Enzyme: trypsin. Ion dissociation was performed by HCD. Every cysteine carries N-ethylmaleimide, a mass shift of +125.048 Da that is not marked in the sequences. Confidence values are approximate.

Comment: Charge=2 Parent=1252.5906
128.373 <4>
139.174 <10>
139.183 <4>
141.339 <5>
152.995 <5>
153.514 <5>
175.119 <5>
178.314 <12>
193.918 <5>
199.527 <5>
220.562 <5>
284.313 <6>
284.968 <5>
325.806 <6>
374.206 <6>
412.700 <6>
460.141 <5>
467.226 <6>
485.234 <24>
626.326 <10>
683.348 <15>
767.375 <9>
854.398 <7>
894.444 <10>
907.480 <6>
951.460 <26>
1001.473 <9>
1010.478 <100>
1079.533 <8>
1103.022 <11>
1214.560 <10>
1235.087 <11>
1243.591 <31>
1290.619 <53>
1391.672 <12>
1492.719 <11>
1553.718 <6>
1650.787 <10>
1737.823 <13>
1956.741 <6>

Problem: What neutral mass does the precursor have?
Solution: The calculation (m/z − 1.00728) × 2 returns 2503.167 Da.

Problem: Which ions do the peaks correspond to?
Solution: {"y1": 175.119, "y6": 626.326, "y7": 683.348, "y9": 894.444, "y10": 951.460, "y12": 1079.533, "y14": 1290.619, "y15": 1391.672, "y16": 1492.719, "y18": 1650.787, "y19": 1737.823, "y22++": 1010.478, "y24++": 1103.022, "b5": 485.234, "b8": 767.375, "b9": 854.398, "b13": 1214.560, "b17": 1553.718, "y22-H2O++": 1001.473, "b5-H2O": 467.226, "prec-H2O++": 1243.591}

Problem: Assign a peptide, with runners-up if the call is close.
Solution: TPTGQPGQSGTTTPNGAGPNGPPAADR 99%

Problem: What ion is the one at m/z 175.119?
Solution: m/z 175.119 is y1: the last residue (R), charge 1+.

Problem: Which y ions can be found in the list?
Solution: y1, y6, y7, y9, y10, y12, y14, y15, y16, y18, y19, y22 and y24.

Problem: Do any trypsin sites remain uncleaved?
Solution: None.

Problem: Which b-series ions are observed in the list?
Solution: b5, b8, b9, b13 and b17.